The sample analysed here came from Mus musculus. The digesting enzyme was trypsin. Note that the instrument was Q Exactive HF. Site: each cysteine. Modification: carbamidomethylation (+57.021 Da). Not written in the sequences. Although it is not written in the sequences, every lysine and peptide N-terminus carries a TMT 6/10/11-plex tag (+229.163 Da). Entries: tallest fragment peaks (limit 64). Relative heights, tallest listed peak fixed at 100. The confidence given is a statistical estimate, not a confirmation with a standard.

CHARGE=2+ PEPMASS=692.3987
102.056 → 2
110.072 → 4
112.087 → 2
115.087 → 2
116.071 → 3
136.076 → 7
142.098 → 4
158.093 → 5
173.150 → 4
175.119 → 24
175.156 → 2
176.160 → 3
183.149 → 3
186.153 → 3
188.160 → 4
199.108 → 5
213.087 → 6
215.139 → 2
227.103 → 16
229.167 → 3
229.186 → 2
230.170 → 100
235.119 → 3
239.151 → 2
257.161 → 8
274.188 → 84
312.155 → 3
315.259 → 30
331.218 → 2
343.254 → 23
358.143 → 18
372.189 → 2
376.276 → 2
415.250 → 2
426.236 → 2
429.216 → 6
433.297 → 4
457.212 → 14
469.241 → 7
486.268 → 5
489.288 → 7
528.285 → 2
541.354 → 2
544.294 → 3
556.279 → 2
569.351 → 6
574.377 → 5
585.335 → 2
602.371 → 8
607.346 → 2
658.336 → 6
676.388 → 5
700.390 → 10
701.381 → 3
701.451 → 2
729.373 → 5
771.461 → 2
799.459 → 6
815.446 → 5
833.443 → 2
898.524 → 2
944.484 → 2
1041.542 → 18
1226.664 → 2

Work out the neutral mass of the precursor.
Subtract 1.00728 from the m/z and multiply the result by 2: 1382.783 Da.

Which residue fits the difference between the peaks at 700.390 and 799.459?
They sit 99.069 apart, and that matches valine (V) (residue mass 99.068).

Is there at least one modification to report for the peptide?
None to report.

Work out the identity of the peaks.
102.056 [E immonium] | 112.087 [R-NH3 immonium] | 158.093 [y1-NH3] | 175.119 [y1] | 199.108 [internal PE-CO] | 213.087 [internal PD] | 227.103 [internal PE] | 230.170 [whole tag] | 257.161 [y2-NH3] | 274.188 [y2] | 312.155 [internal VPD] | 315.259 [a1] | 343.254 [b1] | 358.143 [internal PEM] | 372.189 [y3-NH3] | 457.212 [internal PEMV] | 469.241 [y4-NH3] | 486.268 [y4] | 541.354 [a3] | 556.279 [internal PEMVV] | 569.351 [b3] | 585.335 [y5] | 700.390 [b4] | 771.461 [a5] | 799.459 [b5] | 815.446 [y7] | 898.524 [b6] | 944.484 [y8] | 1041.542 [y9]

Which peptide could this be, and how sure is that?
IPEMVVPDVR - 0.99

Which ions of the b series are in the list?
b1, b3, b4, b5 and b6.

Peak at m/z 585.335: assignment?
It is y5 at m/z 585.335: the last 5 residues (VPDVR), charge 1+.

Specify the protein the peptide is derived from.
Periaxin (Prx, O55103), residues 482 to 491.

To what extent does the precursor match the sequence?
The mass error is +2.4 ppm, as the calculated m/z is 692.3970.